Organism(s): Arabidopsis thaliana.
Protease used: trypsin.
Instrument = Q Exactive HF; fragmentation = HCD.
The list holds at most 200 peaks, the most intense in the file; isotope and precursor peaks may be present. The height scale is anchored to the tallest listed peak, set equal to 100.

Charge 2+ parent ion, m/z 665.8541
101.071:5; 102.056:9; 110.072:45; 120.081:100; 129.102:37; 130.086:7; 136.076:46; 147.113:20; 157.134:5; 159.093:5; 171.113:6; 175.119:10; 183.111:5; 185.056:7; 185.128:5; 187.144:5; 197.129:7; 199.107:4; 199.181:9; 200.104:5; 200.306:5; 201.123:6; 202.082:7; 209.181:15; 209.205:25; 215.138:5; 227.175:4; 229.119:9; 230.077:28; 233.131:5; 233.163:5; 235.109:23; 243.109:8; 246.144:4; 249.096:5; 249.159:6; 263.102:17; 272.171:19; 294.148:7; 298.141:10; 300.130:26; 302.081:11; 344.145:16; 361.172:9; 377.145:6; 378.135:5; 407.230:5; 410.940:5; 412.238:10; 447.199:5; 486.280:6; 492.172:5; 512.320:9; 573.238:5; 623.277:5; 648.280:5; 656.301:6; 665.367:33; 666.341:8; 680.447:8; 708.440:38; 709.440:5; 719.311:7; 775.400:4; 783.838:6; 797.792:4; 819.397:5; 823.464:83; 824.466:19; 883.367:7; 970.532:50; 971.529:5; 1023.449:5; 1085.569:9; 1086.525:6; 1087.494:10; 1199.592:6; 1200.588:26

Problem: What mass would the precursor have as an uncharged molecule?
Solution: The m/z less the proton mass (1.00728), all multiplied by 2, is 1329.694 Da.

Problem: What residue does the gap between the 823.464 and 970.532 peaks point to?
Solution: The gap is 147.068, which matches phenylalanine (F), residue mass 147.068.

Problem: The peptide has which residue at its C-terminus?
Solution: L/I, that is, leucine or isoleucine.

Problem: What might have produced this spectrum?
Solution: LLREPVDFN[+0.9840]NL
Est. probability: 0.90
Alternative assignments: LLREPVDFNN[+0.9840]L (0.05)
The fragments leave the site open.

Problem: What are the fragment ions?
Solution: 102.056 [immonium E], 120.081 [immonium F], 197.129 [internal-PV], 199.181 [a2], 202.082 [internal-N[+0.9840]N-CO], 227.175 [b2], 229.119 [y2-NH3], 230.077 [internal-N[+0.9840]N], 235.109 [internal-DF-CO], 246.144 [y2], 263.102 [internal-DF], 344.145 [y3-NH3], 361.172 [y3], 377.145 [internal-FN[+0.9840]N], 412.238 [b7^2], 492.172 [internal-DFN[+0.9840]N], 512.320 [b4], 623.277 [y5], 680.447 [a6], 708.440 [b6], 709.440 [b6 13C], 819.397 [y7], 823.464 [b7], 824.466 [b7 13C], 970.532 [b8], 971.529 [b8 13C], 1085.569 [b9], 1086.525 [y9-H2O], 1087.494 [y9-NH3], 1199.592 [b10], 1200.588 [y10-NH3]

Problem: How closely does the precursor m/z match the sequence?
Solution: Against the calculated m/z of 665.8537, the error is +0.6 ppm.